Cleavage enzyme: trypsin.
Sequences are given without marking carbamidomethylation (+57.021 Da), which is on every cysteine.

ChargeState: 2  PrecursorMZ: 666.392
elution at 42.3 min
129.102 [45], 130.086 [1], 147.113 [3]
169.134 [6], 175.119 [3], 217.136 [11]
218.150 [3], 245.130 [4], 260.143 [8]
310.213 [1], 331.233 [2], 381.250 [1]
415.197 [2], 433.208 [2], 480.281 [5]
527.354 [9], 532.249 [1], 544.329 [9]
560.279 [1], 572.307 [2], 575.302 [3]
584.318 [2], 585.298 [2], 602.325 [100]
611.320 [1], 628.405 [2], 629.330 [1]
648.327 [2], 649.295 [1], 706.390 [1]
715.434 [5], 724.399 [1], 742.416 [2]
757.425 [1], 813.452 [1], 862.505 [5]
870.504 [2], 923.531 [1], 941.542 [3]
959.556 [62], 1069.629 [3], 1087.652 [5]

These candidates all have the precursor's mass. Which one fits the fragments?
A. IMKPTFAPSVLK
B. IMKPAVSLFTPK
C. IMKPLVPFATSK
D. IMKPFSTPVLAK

Selected: D, IMKPFSTPVLAK.

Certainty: very strong, 99%
Annotated peaks: y1-H2O = 129.102, y1-NH3 = 130.086, y1 = 147.113, a2 = 217.136, y2 = 218.150, b2 = 245.130, int. MK = 260.143, int. PVL = 310.213, y3 = 331.233, int. PVLA = 381.250, int. PFST = 433.208, y9^2 = 480.281, y5 = 527.354, y10^2 = 544.329, y6 = 628.405, int. PFSTPV = 629.330, y7 = 715.434, y8 = 862.505, y9-H2O = 941.542, y9 = 959.556, y10 = 1087.652